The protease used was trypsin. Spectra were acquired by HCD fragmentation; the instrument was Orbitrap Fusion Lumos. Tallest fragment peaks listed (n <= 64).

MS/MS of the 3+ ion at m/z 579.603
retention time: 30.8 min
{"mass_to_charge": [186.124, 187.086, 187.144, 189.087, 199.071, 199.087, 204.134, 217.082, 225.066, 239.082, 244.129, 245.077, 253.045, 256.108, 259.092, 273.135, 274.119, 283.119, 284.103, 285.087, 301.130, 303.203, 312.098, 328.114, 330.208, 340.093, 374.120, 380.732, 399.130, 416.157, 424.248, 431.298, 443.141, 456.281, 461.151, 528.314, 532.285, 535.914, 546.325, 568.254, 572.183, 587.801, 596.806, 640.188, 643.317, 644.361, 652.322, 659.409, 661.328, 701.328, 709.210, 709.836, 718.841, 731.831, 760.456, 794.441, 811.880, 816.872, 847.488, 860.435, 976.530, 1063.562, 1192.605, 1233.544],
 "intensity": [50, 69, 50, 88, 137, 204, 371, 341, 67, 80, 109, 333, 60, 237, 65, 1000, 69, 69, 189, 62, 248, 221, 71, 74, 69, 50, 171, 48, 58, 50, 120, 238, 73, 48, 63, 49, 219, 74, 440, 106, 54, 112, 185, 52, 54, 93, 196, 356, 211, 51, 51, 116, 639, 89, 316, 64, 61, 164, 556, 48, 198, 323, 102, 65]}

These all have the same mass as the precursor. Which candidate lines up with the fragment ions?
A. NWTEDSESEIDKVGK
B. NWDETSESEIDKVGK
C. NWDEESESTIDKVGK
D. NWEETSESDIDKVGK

The answer is C. Count of matched b and y ions: 9 for A, 13 for B, 20 for C and 9 for D.

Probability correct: 99%
Fragment annotation: 186.124 is y_2-H2O, 189.087 is internal ST, 199.071 is internal ES-H2O, 204.134 is y_2, 217.082 is internal ES, 244.129 is internal DK, 245.077 is internal DE, 259.092 is internal EE, 273.135 is a_2, 283.119 is b_2-H2O, 284.103 is b_2-NH3, 301.130 is b_2, 303.203 is y_3, 330.208 is y_6++, 374.120 is internal DEE, 380.732 is y_7++, 399.130 is b_3-NH3, 416.157 is b_3, 424.248 is y_8++, 431.298 is y_4, 456.281 is internal IDKV, 461.151 is internal DEES, 528.314 is y_5-H2O, 532.285 is y_10++, 546.325 is y_5, 587.801 is y_11-H2O++, 596.806 is y_11++, 652.322 is y_12-H2O++, 659.409 is y_6, 661.328 is y_12++, 709.836 is y_13-H2O++, 718.841 is y_13++, 760.456 is y_7, 811.880 is y_14++, 847.488 is y_8, 976.530 is y_9, 1063.562 is y_10, 1192.605 is y_11